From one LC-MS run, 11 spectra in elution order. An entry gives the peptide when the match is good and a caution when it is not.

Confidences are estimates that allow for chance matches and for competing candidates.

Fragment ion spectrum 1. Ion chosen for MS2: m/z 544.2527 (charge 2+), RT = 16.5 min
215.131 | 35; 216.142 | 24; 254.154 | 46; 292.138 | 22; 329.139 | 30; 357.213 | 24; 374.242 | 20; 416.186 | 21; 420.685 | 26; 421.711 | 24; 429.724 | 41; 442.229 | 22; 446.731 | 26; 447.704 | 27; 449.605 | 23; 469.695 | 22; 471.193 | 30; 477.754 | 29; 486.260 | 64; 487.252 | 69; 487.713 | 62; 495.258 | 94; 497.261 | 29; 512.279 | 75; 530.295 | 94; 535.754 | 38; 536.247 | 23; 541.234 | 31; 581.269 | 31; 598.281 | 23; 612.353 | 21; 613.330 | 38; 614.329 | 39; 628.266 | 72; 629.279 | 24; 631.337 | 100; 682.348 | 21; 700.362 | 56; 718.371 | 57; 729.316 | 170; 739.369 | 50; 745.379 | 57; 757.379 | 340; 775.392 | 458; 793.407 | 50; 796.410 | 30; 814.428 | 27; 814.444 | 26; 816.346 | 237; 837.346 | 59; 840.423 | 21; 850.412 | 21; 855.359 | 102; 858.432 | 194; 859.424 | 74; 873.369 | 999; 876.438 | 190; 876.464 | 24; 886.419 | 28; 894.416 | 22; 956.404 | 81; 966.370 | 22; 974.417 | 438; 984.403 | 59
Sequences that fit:
1. LTGSTSS(+79.97)LNK	85%
2. LTGSTS(+79.97)SLNK	10%
The doubt is over which residue is modified.
Fragment matches for the first candidate: y3 = 374.242, y4 = 541.234, y5 = 628.266, y6 = 729.316, y7 = 816.346, y8 = 873.369, y9 = 974.417, y9^2 = 487.713, y3-NH3 = 357.213, y5-H3PO4 = 530.295, y6-H3PO4 = 631.337, y7-H3PO4 = 718.371, y8-H3PO4 = 775.392, y8-H2O = 855.359, y9-H3PO4 = 876.438, y9-H2O = 956.404, b5-H2O = 442.229

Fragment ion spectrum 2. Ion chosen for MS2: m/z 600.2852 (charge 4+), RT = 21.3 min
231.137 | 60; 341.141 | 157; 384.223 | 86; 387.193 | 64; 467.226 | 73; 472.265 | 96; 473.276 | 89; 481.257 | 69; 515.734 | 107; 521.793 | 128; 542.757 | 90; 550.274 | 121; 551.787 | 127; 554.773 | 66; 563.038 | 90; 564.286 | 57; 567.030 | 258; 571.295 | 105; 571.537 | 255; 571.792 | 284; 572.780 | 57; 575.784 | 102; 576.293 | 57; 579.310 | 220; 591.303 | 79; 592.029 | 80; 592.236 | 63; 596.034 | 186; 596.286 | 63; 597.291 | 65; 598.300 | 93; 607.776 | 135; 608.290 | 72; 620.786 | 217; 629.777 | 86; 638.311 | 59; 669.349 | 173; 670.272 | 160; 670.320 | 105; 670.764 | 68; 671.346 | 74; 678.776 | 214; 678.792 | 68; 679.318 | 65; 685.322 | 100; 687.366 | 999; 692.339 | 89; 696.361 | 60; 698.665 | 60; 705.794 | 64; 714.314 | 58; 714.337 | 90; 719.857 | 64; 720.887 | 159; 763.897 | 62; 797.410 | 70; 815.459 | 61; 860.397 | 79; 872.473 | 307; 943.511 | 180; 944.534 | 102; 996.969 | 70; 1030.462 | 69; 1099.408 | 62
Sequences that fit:
1. KESKEEETS(+79.97)IDVAGKPNEVTK	60%
2. KESKEEET(+79.97)SIDVAGKPNEVTK	40%
The doubt is over which residue is modified.
Fragment matches for the first candidate: y6 = 687.366, y7 = 815.459, y8 = 872.473, y9 = 943.511, y9^2 = 472.265, y10^2 = 521.793, y11^2 = 579.310, y18^3 = 685.322, y19^3 = 714.337, b4 = 473.276, b7 = 860.397, b11^2 = 678.776, y2-NH3 = 231.137, y6-H2O = 669.349, y14-H3PO4^2 = 720.887, b9-H3PO4 = 1030.462, b9-H3PO4^2 = 515.734, b11-NH3^2 = 670.272, b12-H3PO4^2 = 679.318, precursor-NH3^4 = 596.034, precursor-NH3^4+i = 596.286

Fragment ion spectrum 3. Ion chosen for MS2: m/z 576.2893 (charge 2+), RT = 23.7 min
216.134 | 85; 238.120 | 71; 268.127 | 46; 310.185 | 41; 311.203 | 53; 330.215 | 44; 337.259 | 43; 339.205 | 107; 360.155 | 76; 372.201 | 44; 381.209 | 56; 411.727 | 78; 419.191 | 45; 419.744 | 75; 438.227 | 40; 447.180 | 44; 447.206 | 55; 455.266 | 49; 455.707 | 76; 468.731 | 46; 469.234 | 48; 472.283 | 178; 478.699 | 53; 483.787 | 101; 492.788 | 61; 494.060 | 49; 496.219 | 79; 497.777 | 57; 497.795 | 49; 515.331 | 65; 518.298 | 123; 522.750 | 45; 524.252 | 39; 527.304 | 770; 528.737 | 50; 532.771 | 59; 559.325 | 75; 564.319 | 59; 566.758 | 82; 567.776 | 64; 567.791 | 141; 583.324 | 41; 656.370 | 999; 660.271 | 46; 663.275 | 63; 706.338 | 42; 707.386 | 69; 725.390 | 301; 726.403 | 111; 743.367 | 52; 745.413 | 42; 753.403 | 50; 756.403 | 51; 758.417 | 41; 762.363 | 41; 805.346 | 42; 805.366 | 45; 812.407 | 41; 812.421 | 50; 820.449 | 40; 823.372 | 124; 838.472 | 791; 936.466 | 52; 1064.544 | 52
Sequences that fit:
1. SKLS(+79.97)PSPSLR	99%
Fragment matches: y4 = 472.283, y5 = 559.325, y6 = 656.370, y7 = 823.372, y8 = 936.466, y8^2 = 468.731, y9 = 1064.544, y9^2 = 532.771, b2 = 216.134, b4 = 496.219, y4-NH3 = 455.266, y7-H3PO4 = 725.390, y7-H2O = 805.366, y8-H3PO4 = 838.472, y8-H3PO4^2 = 419.744, y9-H3PO4^2 = 483.787, b3-H2O = 311.203, b6-NH3 = 663.275, precursor-H3PO4^2 = 527.304, precursor-NH3^2 = 567.776, y8^2+i = 469.234

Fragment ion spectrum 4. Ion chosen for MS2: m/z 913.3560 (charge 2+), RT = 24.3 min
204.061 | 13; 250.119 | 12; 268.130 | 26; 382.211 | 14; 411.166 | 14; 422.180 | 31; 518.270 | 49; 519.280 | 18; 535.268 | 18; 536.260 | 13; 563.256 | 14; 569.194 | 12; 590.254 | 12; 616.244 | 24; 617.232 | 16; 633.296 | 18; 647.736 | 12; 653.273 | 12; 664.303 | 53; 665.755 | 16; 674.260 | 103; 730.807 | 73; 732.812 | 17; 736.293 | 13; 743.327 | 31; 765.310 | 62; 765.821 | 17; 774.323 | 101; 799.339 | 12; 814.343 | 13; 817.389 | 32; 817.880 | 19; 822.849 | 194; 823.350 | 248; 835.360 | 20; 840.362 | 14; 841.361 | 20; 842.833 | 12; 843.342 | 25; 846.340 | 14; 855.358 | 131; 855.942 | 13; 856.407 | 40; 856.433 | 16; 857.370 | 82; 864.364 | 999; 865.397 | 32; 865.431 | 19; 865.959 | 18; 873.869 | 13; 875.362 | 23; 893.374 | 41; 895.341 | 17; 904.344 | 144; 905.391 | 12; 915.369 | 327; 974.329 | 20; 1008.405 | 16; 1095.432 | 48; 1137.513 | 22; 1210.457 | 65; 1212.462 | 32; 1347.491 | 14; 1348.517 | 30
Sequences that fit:
1. T(+79.97)PSLHDSDNDELSC(+57.02)R	98%
Fragment matches: y3 = 422.180, y4 = 535.268, y5 = 664.303, y7 = 893.374, y8 = 1008.405, y9 = 1095.432, y10 = 1210.457, y11^2 = 674.260, y12^2 = 730.807, y13^2 = 774.323, y14^2 = 822.849, b5 = 616.244, y7-H2O = 875.362, y11-NH3^2 = 665.755, y13-H2O^2 = 765.310, y13-NH3^2 = 765.821, y14-NH3^2 = 814.343, b3-H3PO4 = 268.130, b5-H3PO4 = 518.270, b6-H3PO4 = 633.296, b8-H3PO4 = 835.360, precursor-H3PO4^2 = 864.364, precursor-H2O^2 = 904.344, y14^2+i = 823.350

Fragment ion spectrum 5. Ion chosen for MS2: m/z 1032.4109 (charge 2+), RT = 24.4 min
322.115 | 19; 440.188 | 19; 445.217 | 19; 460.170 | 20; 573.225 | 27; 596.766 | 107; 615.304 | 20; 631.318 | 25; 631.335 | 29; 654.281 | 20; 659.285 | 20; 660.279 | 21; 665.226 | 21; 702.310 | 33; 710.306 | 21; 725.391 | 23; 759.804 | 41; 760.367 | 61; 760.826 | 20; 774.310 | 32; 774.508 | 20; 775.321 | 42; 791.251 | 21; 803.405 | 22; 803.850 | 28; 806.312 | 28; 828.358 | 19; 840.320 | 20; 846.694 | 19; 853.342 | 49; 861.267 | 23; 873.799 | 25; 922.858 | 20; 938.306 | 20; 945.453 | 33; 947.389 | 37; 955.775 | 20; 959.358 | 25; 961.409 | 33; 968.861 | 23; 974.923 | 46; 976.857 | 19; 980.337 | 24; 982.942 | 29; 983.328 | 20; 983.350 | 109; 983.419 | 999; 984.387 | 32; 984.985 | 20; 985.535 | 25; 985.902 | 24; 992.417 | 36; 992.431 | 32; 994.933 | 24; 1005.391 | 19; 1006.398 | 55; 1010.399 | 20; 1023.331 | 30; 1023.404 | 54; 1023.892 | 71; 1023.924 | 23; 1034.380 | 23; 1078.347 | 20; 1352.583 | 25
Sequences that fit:
1. TEEGEIDYS(+79.97)AEEGENRR	90%
Fragment matches: y5 = 631.318, y6 = 760.367, y12^2 = 759.804, b6 = 659.285, b7 = 774.310, y10-H3PO4^2 = 596.766, y11-H3PO4^2 = 654.281, y14-H3PO4^2 = 803.850, b9-H3PO4 = 1006.398, precursor-H3PO4^2 = 983.419, precursor-H2O^2 = 1023.404, precursor-NH3^2 = 1023.892

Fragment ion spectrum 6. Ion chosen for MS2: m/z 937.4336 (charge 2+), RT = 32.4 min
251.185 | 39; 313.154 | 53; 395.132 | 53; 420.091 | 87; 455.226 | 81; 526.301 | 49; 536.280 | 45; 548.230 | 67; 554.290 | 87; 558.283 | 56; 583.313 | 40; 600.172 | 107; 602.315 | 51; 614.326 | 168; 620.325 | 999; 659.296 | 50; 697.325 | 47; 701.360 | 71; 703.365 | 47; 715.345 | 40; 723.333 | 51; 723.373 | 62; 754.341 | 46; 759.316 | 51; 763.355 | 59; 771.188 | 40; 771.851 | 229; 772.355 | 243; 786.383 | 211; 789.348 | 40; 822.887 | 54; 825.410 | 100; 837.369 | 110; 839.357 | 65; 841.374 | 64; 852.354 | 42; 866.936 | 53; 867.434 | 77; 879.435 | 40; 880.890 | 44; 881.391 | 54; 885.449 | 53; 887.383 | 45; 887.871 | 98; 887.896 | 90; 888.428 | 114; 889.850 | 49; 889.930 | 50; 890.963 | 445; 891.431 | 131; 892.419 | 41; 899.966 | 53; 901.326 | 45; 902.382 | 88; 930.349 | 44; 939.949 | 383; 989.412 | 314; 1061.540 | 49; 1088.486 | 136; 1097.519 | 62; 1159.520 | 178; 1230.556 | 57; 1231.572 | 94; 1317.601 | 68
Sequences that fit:
1. LSMPQSAAVSTT(+79.97)PPHNR	98%
Fragment matches: y5 = 620.325, y7 = 902.382, y8 = 989.412, y9 = 1088.486, y10 = 1159.520, y11 = 1230.556, y12 = 1317.601, y12^2 = 659.296, y13^2 = 723.333, y14^2 = 771.851, y15^2 = 837.369, y16^2 = 880.890, b7 = 715.345, b8 = 786.383, b9 = 885.449, y6-H3PO4 = 703.365, y8-H3PO4 = 891.431, y10-H3PO4 = 1061.540, y14-NH3^2 = 763.355, b7-H2O = 697.325, b9-H2O = 867.434, b16-H2O^2 = 841.374, internal-PQSAA = 455.226, internal-PQSAAV = 554.290, y14^2+i = 772.355, y16^2+i = 881.391

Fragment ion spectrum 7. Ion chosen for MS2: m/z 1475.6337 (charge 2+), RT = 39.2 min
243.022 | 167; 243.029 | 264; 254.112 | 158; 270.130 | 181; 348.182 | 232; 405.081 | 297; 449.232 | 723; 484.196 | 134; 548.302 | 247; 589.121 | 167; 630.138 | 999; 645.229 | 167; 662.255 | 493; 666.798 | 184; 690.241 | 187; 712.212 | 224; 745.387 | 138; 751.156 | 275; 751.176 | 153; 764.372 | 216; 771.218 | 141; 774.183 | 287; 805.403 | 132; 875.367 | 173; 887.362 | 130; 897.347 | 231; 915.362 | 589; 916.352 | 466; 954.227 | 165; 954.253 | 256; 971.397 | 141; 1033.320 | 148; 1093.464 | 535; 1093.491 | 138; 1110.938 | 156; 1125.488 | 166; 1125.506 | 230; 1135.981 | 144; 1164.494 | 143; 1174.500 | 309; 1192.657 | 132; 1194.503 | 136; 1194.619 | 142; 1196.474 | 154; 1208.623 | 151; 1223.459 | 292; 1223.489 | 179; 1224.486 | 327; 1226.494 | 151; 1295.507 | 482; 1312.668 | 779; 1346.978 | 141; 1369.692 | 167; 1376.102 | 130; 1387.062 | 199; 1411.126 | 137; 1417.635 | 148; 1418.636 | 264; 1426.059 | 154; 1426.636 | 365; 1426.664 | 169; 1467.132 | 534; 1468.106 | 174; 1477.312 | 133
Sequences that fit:
1. EREC(+57.02)SPSS(+79.97)PLPPLPEDEEGSEVTNSK	70%
2. EREC(+57.02)SPS(+79.97)SPLPPLPEDEEGSEVTNSK	20%
The doubt is over which residue is modified.
Fragment matches for the first candidate: y3 = 348.182, y4 = 449.232, y5 = 548.302, y7 = 764.372, y11 = 1194.503, y25^2 = 1411.126, b5 = 662.255, b10 = 1223.489, y21-H2O^2 = 1135.981, b5-NH3 = 645.229, b8-H3PO4 = 915.362, b10-H3PO4 = 1125.506, precursor-H3PO4^2 = 1426.636, precursor-NH3^2 = 1467.132

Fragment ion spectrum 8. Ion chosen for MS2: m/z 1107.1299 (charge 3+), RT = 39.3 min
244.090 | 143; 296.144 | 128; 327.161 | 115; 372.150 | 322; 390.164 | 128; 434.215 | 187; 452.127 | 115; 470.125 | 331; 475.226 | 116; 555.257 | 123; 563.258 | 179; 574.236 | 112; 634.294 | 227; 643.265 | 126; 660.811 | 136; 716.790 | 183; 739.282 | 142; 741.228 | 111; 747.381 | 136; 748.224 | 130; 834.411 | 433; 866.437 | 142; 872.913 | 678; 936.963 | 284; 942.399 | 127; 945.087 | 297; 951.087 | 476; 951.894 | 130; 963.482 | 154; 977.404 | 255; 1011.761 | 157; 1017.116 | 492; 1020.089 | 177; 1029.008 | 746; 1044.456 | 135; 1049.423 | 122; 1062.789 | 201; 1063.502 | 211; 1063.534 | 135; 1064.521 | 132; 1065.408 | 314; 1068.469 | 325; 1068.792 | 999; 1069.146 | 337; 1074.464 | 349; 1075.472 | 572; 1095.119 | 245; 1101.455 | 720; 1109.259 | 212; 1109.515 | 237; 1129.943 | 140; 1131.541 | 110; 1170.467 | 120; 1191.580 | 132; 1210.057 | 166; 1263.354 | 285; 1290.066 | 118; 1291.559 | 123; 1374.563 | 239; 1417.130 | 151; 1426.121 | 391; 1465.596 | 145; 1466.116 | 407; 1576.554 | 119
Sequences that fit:
1. SSSQPSS(+79.97)C(+57.02)C(+57.02)SDPSKPGGNVEGATQSLAEQMR	35%
2. S(+79.97)SSQPSSC(+57.02)C(+57.02)SDPSKPGGNVEGATQSLAEQMR	30%
3. SSS(+79.97)QPSSC(+57.02)C(+57.02)SDPSKPGGNVEGATQSLAEQMR	10%
4. SS(+79.97)SQPSSC(+57.02)C(+57.02)SDPSKPGGNVEGATQSLAEQMR	10%
The doubt is over which residue is modified.
Fragment matches for the first candidate: y3 = 434.215, y4 = 563.258, y5 = 634.294, y6 = 747.381, y7 = 834.411, y9 = 1063.534, y11 = 1191.580, y12^2 = 660.811, y17^2 = 872.913, y18^2 = 936.963, y20^2 = 1029.008, y23^2 = 1210.057, y24^2 = 1290.066, y27^2 = 1465.596, y28^3 = 1020.089, b4 = 390.164, b6 = 574.236, b11 = 1263.354, b3-H2O = 244.090, b4-H2O = 372.150, b7-H3PO4 = 643.265, b14-H3PO4^2 = 739.282, b23-H2O^2 = 1170.467, precursor-H3PO4^3 = 1074.464, precursor-NH3^3 = 1101.455

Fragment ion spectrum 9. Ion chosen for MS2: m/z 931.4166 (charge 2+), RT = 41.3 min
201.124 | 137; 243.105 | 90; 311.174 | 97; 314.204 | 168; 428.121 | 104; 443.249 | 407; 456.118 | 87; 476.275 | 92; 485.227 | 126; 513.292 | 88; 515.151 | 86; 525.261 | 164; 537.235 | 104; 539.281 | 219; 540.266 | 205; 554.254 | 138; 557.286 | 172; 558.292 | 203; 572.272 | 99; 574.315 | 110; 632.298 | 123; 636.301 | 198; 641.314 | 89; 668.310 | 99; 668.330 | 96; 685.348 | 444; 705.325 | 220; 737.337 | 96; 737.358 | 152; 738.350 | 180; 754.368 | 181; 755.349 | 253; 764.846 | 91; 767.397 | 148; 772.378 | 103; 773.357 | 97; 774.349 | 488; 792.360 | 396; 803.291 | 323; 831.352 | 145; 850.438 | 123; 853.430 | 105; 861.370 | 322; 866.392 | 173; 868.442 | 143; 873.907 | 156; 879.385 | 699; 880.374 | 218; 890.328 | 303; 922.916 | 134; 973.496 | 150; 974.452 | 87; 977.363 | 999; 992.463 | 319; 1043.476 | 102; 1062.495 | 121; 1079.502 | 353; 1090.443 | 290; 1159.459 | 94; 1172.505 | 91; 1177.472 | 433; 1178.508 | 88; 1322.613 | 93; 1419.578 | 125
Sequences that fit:
1. SLLENQSLSSS(+79.97)C(+57.02)ESLK	80%
2. SLLENQSLSSSC(+57.02)ES(+79.97)LK	15%
The doubt is over which residue is modified.
Fragment matches for the first candidate: y4 = 476.275, y5 = 636.301, y6 = 803.291, y7 = 890.328, y8 = 977.363, y9 = 1090.443, y10 = 1177.472, y12 = 1419.578, y14^2 = 831.352, b2 = 201.124, b3 = 314.204, b4 = 443.249, b5 = 557.286, b6 = 685.348, b7 = 772.378, y6-H3PO4 = 705.325, y7-H3PO4 = 792.360, y8-H3PO4 = 879.385, y9-H3PO4 = 992.463, y10-H3PO4 = 1079.502, y10-H2O = 1159.459, b5-H2O = 539.281, b5-NH3 = 540.266, b6-NH3 = 668.330, b7-H2O = 754.368, b7-NH3 = 755.349, b8-NH3 = 868.442, internal-NQ = 243.105

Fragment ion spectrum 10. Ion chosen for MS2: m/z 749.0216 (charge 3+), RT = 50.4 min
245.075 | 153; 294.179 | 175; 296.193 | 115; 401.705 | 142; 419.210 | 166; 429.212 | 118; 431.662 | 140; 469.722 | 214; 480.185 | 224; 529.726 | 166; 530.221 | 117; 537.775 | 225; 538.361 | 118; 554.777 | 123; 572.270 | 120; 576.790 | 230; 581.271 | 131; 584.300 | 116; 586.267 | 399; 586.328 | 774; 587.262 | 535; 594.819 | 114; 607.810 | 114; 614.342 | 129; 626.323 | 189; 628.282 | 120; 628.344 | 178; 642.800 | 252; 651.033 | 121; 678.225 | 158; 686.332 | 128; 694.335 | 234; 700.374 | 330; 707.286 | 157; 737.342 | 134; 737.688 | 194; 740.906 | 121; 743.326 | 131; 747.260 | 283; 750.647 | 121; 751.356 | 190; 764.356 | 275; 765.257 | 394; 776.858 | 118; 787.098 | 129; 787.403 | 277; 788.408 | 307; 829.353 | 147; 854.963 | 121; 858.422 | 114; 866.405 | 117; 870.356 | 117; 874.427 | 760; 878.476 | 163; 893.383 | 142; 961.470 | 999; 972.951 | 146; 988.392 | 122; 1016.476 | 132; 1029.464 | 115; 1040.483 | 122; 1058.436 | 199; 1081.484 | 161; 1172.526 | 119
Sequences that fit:
1. HS(+79.97)MEISPPVLISSSNPTAAAR	90%
2. HSMEIS(+79.97)PPVLISSSNPTAAAR	10%
The doubt is over which residue is modified.
Fragment matches for the first candidate: y6 = 586.328, y7 = 700.374, y8 = 787.403, y9 = 874.427, y10 = 961.470, y11^2 = 537.775, y15^2 = 740.906, b5 = 678.225, b6 = 765.257, b7^2 = 431.662, b8^2 = 480.185, b9 = 1058.436, b9^2 = 529.726, b10^2 = 586.267, b11^2 = 642.800, b12^2 = 686.332, y9-NH3^2 = 429.212, b6-H2O = 747.260, b14-H2O^2 = 764.356, internal-PPV = 294.179

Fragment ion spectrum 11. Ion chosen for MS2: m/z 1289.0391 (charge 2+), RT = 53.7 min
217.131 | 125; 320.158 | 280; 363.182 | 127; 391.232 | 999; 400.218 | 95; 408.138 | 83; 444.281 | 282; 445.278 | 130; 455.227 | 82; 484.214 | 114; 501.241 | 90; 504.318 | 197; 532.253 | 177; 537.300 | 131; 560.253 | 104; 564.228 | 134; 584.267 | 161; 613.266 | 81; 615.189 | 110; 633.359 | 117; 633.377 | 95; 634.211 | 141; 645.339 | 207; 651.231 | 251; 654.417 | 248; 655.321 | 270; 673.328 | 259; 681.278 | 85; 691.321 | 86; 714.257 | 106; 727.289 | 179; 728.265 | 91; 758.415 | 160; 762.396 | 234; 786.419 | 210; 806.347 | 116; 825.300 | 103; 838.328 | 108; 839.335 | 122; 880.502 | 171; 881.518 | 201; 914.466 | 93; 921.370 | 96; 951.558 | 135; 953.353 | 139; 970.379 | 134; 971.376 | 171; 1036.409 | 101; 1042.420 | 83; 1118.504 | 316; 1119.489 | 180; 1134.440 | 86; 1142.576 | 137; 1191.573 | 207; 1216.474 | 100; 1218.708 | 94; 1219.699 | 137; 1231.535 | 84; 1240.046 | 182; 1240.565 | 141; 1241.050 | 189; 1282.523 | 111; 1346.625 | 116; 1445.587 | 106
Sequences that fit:
1. YGVYEDENYEVGS(+79.97)DDEEIPFK	90%
Fragment matches: y3 = 391.232, y4 = 504.318, y5 = 633.359, y6 = 762.396, y10 = 1216.474, b3 = 320.158, b6 = 727.289, b8 = 970.379, y10-H3PO4 = 1118.504, y12-H3PO4 = 1346.625, b7-H2O = 838.328, b8-NH3 = 953.353, internal-YED = 408.138

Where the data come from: Sample origin: Homo sapiens. Proteins were cut into peptides with trypsin. What were the spectra measured on? autoflex.